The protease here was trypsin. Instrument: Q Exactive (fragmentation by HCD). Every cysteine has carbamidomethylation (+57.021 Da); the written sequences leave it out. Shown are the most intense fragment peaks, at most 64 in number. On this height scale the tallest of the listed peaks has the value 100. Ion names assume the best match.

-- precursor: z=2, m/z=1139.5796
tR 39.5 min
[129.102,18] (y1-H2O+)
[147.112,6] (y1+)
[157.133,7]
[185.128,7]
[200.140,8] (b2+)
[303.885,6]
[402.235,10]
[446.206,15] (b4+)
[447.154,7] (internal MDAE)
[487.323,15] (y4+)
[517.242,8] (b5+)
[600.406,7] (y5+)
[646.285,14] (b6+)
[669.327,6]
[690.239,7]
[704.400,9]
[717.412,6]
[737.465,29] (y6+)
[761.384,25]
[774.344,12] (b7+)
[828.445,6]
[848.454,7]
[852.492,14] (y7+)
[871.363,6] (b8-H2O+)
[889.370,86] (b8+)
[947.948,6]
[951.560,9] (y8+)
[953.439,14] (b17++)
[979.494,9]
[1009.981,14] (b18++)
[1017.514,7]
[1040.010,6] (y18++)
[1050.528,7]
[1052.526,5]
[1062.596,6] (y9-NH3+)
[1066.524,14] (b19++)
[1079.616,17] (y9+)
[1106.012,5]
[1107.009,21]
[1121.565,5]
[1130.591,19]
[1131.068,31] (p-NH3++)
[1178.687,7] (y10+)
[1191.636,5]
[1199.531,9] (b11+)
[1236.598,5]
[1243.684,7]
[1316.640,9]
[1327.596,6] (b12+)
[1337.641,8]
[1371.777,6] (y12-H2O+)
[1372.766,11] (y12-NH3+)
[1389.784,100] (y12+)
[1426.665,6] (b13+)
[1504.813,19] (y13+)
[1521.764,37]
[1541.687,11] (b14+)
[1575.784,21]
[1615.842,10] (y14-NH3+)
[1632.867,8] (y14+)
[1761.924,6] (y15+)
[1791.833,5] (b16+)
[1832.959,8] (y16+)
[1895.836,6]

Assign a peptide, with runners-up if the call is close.
AKMDAEQDPNVQVDHLNLLK
Certainty: 0.99